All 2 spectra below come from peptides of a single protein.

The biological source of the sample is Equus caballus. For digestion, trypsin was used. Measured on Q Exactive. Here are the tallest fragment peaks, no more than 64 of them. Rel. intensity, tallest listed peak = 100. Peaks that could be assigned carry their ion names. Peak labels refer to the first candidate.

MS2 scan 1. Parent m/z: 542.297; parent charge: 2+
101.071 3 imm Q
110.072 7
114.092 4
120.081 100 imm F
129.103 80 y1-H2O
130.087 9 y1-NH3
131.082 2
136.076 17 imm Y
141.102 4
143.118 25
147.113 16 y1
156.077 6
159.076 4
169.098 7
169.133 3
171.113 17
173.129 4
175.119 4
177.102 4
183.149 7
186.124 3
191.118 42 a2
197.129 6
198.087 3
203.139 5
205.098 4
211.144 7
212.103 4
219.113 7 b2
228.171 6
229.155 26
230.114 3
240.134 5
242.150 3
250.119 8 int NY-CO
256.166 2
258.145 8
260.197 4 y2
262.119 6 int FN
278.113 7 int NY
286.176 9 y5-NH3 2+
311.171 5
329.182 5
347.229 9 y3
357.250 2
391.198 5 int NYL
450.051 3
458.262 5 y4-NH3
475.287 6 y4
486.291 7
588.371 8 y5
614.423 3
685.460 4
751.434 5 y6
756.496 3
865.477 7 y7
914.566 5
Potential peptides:
1. AFNYLQSIK [99%]
Probable second peptide in the scan: AVASAAAALVLK [z=2] - 171.11 b2, 242.15 b3, 329.18 b4, 614.42 y6, 685.46 y7, 756.50 y8, 914.57 y10

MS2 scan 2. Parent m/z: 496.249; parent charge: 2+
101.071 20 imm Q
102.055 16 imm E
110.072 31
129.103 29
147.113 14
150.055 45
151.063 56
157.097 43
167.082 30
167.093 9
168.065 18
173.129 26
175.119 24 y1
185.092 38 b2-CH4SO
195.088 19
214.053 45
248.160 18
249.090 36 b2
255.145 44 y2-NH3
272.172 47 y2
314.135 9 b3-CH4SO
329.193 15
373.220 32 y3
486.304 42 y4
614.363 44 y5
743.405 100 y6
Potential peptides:
1. TM[+15.9949]EQLTPR [99%]

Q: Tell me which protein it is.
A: Apolipoprotein B (APOB, A0A3Q2HRX3).